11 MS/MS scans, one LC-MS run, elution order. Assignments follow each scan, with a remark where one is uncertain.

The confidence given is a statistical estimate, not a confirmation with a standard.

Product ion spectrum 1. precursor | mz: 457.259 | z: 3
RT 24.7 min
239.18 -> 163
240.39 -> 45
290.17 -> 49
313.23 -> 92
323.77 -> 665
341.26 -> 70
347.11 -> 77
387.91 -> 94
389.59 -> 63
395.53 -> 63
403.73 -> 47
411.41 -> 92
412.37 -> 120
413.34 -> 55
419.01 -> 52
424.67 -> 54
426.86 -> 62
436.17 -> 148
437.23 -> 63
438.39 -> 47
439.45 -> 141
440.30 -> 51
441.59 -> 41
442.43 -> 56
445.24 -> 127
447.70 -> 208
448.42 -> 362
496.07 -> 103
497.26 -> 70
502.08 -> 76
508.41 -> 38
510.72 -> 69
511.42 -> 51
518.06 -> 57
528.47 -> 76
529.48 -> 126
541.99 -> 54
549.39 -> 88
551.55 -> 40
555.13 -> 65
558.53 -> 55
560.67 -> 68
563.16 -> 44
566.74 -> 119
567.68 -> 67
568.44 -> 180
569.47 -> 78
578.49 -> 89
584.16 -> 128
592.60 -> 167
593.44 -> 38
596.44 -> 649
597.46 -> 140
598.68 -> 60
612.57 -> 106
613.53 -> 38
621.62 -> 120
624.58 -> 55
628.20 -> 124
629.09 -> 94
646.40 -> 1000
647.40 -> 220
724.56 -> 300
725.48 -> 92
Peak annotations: 313.23 [b2], 323.77 [y5++], 387.91 [y6++], 411.41 [b7++], 436.17 [y3], 529.48 [y9++], 549.39 [y4], 596.44 [b5], 597.46 [b5 iso1], 612.57 [b10++], 646.40 [y5], 647.40 [y5 iso1], 724.56 [b6], 725.48 [b6 iso1]
ID: (cam)-VRPSVKPIC(cam)EK, 65%

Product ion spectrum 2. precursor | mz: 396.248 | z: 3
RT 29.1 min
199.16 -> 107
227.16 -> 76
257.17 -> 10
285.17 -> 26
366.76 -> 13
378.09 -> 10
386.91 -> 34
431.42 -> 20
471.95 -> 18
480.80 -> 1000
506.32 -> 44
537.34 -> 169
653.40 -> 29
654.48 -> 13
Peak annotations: 199.16 [a2], 227.16 [b2], 480.80 [y8++], 537.34 [y9++], 653.40 [b6-NH3], 654.48 [b6-NH3 iso1]
ID: IIVETNK(+8)PVR(+10), 75% or LLVETNK(+8)PVR(+10), 15%
Mass alone cannot separate the I and L versions.

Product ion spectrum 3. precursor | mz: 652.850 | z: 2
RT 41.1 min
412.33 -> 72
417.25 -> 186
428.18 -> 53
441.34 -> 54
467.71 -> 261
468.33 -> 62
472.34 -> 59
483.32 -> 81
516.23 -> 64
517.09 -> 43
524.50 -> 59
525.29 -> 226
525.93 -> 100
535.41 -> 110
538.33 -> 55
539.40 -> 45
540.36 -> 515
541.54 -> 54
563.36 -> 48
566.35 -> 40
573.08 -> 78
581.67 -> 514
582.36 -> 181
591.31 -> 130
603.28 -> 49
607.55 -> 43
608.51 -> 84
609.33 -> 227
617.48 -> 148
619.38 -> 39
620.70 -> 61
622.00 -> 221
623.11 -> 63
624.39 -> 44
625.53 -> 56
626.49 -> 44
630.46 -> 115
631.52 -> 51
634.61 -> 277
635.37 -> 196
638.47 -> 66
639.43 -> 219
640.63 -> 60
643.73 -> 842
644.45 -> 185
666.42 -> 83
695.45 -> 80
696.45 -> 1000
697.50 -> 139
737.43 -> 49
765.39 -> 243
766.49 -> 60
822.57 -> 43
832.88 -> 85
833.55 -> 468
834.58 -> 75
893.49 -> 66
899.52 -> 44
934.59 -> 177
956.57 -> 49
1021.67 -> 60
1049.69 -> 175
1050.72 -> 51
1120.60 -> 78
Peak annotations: 412.33 [y4], 417.25 [y9++], 467.71 [y10++], 472.34 [b5], 483.32 [y5], 525.29 [y11++], 540.36 [y6], 541.54 [y6 iso1], 581.67 [y12++], 591.31 [b6-H2O], 608.51 [y13-H2O++], 609.33 [b6], 617.48 [y13++], 639.43 [y7], 640.63 [y7 iso1], 643.73 [prec-H2O++], 666.42 [b7], 696.45 [y8], 697.50 [y8 iso1], 737.43 [a8], 765.39 [b8], 766.49 [b8 iso1], 822.57 [b9], 833.55 [y9], 834.58 [y9 iso1], 893.49 [b10], 934.59 [y10], 1021.67 [b12], 1049.69 [y11], 1050.72 [y11 iso1], 1120.60 [b13]
ID: AAIDTHGVGAGAVR(+10), 99%

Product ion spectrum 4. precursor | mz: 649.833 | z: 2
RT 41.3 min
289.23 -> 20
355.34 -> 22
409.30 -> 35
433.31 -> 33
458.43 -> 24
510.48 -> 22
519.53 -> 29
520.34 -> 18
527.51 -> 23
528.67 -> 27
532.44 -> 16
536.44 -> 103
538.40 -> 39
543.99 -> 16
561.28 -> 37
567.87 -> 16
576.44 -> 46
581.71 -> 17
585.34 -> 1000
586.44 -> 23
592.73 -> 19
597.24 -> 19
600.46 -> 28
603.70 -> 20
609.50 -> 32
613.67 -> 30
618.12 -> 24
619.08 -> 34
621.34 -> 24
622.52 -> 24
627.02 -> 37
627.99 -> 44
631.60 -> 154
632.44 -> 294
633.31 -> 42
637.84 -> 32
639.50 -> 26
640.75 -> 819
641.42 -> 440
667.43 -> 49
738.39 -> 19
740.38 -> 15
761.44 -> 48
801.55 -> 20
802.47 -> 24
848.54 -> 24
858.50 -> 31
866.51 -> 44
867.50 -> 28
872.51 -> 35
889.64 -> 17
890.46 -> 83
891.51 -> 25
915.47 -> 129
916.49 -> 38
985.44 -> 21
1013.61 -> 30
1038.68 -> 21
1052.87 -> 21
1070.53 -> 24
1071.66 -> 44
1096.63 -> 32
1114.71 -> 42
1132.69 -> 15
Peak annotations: 409.30 [b3], 433.31 [y3], 538.40 [b4], 561.28 [y4], 585.34 [y9++], 632.44 [y5], 633.31 [y5 iso1], 640.75 [prec-H2O++], 667.43 [b5], 738.39 [b6], 761.44 [y6], 848.54 [b7-H2O], 866.51 [b7], 867.50 [b7 iso1], 872.51 [y7-H2O], 890.46 [y7], 891.51 [y7 iso1], 1013.61 [b8], 1038.68 [y8-H2O], 1096.63 [b9-H2O], 1114.71 [b9]
ID: ELR(+10)EEAQFTR(+10), 99%

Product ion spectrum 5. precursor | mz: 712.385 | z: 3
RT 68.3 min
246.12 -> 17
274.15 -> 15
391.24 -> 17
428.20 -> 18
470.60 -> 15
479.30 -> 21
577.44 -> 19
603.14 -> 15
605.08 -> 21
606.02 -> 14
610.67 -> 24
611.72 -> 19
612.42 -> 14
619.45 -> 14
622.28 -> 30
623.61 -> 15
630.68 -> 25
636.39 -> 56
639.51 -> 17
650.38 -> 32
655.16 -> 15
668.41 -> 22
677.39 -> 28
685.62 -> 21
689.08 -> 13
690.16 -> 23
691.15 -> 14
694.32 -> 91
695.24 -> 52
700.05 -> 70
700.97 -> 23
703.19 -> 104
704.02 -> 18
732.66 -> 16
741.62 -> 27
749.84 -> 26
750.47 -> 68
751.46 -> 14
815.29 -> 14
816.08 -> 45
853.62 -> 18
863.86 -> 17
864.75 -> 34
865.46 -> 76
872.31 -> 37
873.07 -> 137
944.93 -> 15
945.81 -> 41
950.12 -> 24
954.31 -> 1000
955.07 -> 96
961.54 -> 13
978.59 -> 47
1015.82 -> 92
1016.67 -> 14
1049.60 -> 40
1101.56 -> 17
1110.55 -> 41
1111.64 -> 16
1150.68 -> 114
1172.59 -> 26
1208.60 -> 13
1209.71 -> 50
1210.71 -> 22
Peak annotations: 479.30 [y8++], 636.39 [b5], 650.38 [y11++], 700.05 [y12++], 750.47 [y13++], 816.08 [y14++], 873.07 [y15++], 954.31 [y16++], 1150.68 [a10]
ID: NIYNMTVTQIPTNK(+8)PVQR(+10), 90%

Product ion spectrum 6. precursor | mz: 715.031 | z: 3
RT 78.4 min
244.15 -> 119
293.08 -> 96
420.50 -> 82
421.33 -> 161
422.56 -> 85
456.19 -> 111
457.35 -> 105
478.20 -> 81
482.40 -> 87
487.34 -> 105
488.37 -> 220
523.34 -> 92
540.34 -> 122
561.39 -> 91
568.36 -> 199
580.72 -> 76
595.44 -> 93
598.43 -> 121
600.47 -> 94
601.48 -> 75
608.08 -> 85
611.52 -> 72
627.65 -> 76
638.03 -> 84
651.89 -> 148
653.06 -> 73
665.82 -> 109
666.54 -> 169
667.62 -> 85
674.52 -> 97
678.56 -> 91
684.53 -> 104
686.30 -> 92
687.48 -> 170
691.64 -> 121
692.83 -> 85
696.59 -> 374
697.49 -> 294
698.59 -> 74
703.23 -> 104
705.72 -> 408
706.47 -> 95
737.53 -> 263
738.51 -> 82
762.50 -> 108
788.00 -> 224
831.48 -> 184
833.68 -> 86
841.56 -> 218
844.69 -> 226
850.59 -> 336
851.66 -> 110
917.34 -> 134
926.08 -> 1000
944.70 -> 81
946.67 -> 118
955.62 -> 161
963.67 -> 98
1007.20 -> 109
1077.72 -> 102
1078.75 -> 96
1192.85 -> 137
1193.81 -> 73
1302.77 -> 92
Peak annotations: 293.08 [b2], 421.33 [y8++], 456.19 [b3], 478.20 [y9++], 487.34 [y4], 600.47 [y5], 651.89 [b11++], 687.48 [y6], 691.64 [b12-H2O++], 788.00 [y15++], 841.56 [y8], 844.69 [y16++], 926.08 [y17++], 955.62 [y9], 1302.77 [b11]
ID: YEYINGVHVINPGSISQSR(+10), 99%

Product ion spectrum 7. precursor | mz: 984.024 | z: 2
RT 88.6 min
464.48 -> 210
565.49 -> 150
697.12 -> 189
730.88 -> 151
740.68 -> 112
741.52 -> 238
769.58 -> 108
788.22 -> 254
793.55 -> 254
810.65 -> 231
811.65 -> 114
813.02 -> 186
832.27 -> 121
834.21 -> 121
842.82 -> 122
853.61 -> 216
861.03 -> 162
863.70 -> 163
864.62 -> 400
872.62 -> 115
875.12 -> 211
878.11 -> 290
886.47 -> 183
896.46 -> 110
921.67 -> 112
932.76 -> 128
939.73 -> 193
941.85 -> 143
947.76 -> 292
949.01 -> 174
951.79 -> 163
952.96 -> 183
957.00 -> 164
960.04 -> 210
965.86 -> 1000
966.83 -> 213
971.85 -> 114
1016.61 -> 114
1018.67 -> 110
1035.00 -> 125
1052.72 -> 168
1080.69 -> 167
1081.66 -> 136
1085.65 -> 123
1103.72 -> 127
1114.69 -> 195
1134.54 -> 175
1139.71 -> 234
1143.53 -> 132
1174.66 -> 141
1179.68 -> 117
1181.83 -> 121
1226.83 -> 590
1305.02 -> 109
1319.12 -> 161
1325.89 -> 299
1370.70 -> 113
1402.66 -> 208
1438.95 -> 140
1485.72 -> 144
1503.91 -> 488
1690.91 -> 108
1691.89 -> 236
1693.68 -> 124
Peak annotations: 464.48 [y4], 565.49 [y5], 741.52 [b7], 769.58 [y15++], 793.55 [y7], 834.21 [y16++], 864.62 [y8], 951.79 [y9], 1016.61 [b10], 1052.72 [y10], 1085.65 [b11-H2O], 1103.72 [b11], 1139.71 [y11], 1174.66 [b12], 1226.83 [y12], 1325.89 [y13], 1402.66 [b14], 1438.95 [y14], 1503.91 [b15]
ID: NADEVIVSSTSAEVTPVIK(+8), 99%

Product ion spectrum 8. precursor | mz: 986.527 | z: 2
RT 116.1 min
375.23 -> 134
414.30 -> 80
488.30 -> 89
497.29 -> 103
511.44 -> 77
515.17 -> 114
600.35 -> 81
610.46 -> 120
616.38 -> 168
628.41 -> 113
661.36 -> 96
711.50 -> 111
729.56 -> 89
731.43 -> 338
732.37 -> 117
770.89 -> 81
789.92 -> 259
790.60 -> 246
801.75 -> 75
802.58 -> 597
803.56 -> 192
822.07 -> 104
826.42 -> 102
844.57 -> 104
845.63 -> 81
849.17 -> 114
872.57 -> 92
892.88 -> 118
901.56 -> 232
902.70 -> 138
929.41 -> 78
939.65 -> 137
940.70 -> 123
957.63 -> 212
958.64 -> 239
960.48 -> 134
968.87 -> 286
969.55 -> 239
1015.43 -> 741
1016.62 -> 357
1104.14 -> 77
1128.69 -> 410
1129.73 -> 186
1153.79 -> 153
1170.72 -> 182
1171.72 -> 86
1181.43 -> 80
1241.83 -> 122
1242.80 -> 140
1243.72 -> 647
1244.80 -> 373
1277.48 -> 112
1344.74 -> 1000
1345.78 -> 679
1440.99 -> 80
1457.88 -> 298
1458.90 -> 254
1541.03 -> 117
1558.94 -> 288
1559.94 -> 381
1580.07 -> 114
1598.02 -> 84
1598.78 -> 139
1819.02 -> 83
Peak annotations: 375.23 [y3], 414.30 [b5], 488.30 [y4], 497.29 [b6-H2O], 600.35 [a7], 610.46 [b7-H2O], 616.38 [y5], 628.41 [b7], 711.50 [b8-H2O], 729.56 [b8 or y13++], 731.43 [y6], 732.37 [y6 iso1], 802.58 [y7], 803.56 [y7 iso1], 826.42 [b9-H2O], 844.57 [b9], 849.17 [y16-H2O++], 901.56 [y8], 902.70 [y8 iso1], 939.65 [b10-H2O], 957.63 [b10], 1015.43 [y9], 1016.62 [y9 iso1], 1128.69 [y10], 1129.73 [y10 iso1], 1170.72 [b12], 1171.72 [b12 iso1], 1241.83 [b13], 1243.72 [y11], 1244.80 [y11 iso1], 1344.74 [y12], 1345.78 [y12 iso1], 1457.88 [y13], 1458.90 [y13 iso1], 1558.94 [y14], 1598.02 [b16]
ID: GISGVTLTDINVADQLGYK(+8), 99%

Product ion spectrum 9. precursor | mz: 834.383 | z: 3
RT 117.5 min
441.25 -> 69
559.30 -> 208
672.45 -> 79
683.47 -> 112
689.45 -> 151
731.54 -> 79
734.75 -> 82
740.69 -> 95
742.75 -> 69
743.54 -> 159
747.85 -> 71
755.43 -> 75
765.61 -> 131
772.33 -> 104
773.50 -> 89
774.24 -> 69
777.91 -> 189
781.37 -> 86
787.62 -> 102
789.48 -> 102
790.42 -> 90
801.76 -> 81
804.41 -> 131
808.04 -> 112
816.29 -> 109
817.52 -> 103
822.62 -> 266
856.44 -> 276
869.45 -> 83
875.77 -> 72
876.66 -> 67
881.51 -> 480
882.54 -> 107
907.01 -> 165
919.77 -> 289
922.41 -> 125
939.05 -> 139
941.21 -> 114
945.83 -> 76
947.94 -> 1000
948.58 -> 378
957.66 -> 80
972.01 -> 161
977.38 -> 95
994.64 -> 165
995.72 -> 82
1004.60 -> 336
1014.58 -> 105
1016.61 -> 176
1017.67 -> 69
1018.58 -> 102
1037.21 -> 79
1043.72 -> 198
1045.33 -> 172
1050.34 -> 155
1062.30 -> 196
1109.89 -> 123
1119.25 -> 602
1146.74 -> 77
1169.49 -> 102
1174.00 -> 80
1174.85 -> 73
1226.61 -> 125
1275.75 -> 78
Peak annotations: 559.30 [y4], 672.45 [b7-NH3], 689.45 [b7], 742.75 [b14++], 743.54 [y12++], 772.33 [b8-H2O], 777.91 [b15++], 787.62 [y6], 808.04 [y13++], 856.44 [y14++], 869.45 [b9-H2O], 907.01 [y15++], 922.41 [b17++], 948.58 [y16-H2O++], 957.66 [y16++], 972.01 [b18++], 1016.61 [b10], 1017.67 [b10 iso1], 1018.58 [y8], 1146.74 [y9], 1174.00 [b21++], 1226.61 [b12], 1275.75 [y10]
ID: NAGVDMTTPEPIEQAC(cam)EVFEQK(+8), 90%

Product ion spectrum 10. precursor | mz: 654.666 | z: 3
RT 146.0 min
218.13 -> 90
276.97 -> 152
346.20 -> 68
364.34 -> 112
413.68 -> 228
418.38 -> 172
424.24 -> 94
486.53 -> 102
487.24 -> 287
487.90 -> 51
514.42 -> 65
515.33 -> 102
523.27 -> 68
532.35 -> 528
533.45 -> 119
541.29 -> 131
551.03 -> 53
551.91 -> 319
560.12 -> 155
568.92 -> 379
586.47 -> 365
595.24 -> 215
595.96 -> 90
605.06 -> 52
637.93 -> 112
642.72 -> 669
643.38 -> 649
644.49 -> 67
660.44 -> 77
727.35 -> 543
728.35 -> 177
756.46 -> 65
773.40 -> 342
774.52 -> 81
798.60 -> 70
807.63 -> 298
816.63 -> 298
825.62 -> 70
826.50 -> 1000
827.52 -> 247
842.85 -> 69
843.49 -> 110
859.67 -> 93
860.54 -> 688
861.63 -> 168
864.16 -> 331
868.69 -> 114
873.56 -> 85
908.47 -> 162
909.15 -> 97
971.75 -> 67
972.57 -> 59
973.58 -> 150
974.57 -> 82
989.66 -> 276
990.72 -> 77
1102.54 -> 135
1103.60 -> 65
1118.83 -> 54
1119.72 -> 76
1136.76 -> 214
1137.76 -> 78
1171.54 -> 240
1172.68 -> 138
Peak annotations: 218.13 [y2], 364.34 [b8++], 413.68 [b9++], 418.38 [y4], 424.24 [b5-H2O], 486.53 [y9-H2O++], 487.24 [b10++], 514.42 [y5-H2O], 515.33 [y5-NH3], 523.27 [b6-H2O], 532.35 [y5], 533.45 [y5 iso1], 541.29 [b6], 551.91 [b11++], 568.92 [y10++], 586.47 [b12-H2O++], 595.24 [b12++], 660.44 [y6], 727.35 [b8], 728.35 [b8 iso1], 756.46 [y7-NH3], 807.63 [b16-H2O++], 816.63 [b16++], 826.50 [b9], 827.52 [b9 iso1], 843.49 [y8-NH3], 859.67 [y17-H2O++], 860.54 [y8], 861.63 [y8 iso1], 864.16 [b17-H2O++], 868.69 [y17++], 908.47 [b18++], 973.58 [b10], 974.57 [b10 iso1], 989.66 [y9], 990.72 [y9 iso1], 1102.54 [b11], 1103.60 [b11 iso1], 1119.72 [y10-NH3], 1136.76 [y10], 1137.76 [y10 iso1]
ID: (+26)-EAGSAVDAVFESIQNSLAK, 85%

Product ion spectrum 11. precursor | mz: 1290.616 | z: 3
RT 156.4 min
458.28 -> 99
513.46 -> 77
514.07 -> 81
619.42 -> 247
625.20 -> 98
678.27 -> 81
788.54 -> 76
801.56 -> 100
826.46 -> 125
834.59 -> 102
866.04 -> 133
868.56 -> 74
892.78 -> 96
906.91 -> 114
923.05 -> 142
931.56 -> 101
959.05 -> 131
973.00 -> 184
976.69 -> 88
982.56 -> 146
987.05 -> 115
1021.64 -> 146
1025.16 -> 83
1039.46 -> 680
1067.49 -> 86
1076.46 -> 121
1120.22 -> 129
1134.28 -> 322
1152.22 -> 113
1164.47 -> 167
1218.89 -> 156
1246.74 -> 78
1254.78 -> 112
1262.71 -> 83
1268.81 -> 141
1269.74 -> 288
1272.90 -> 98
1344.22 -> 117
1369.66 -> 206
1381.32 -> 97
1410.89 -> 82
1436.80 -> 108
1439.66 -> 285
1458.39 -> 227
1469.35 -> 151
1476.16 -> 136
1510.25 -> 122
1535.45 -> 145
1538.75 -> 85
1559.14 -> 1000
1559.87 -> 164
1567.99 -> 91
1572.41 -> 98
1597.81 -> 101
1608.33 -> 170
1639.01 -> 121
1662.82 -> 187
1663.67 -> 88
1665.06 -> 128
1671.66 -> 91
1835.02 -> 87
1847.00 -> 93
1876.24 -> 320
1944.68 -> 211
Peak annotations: 513.46 [y4], 788.54 [y6-NH3], 826.46 [y14++], 931.56 [y16++ or b17-H2O++], 987.05 [y17-H2O++], 1021.64 [y8], 1369.66 [y23++], 1439.66 [y12], 1469.35 [y26++], 1538.75 [y13]
ID: EVFESLIDAGAEYIQVDEPILVTDDSESYENITR(+10), 90%

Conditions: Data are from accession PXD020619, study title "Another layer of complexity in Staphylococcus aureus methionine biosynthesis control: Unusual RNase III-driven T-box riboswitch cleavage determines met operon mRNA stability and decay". The material is from Staphylococcus aureus subsp. aureus str. Newman. Protease used: trypsin. The peptide ions were fragmented by CID. Fragments were measured at unit resolution, so match them within 0.5 m/z.